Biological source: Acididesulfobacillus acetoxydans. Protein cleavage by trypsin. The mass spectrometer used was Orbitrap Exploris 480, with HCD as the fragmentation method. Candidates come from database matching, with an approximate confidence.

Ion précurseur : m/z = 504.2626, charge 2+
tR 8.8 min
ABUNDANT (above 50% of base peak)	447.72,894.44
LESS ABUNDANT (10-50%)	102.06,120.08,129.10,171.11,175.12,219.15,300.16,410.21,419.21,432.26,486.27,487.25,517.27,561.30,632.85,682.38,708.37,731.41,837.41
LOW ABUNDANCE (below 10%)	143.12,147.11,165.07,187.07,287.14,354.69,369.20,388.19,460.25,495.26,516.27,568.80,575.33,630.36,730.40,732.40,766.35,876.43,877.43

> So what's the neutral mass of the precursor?
Evaluating 2 × (m/z − 1.00728) gives 1006.511 Da.

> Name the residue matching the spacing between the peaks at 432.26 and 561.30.
The distance between the peaks is 129.04, which fits the residue mass of glutamate (E), 129.04.

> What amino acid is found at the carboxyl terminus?
K (lysine).

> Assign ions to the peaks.
147.11 -> y_1, 432.26 -> y_3, 561.30 -> y_4, 708.37 -> y_5, 354.69 -> y_5++, 837.41 -> y_6, 419.21 -> y_6++, 894.44 -> y_7, 447.72 -> y_7++, 171.11 -> b_2, 300.16 -> b_3, 129.10 -> y_1-H2O, 410.21 -> y_6-H2O++, 876.43 -> y_7-H2O, 143.12 -> a_2, 495.26 -> p-H2O++, 187.07 -> int GE, 102.06 -> imm. E, 120.08 -> imm. F, 877.43 -> y_7-H2O isotope

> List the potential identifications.
LGEFEREK (prob. 99%)

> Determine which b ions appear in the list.
b2 and b3.

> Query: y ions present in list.
y1, y3, y4, y5, y6 and y7.

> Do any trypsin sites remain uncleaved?
1 left uncut: after R6.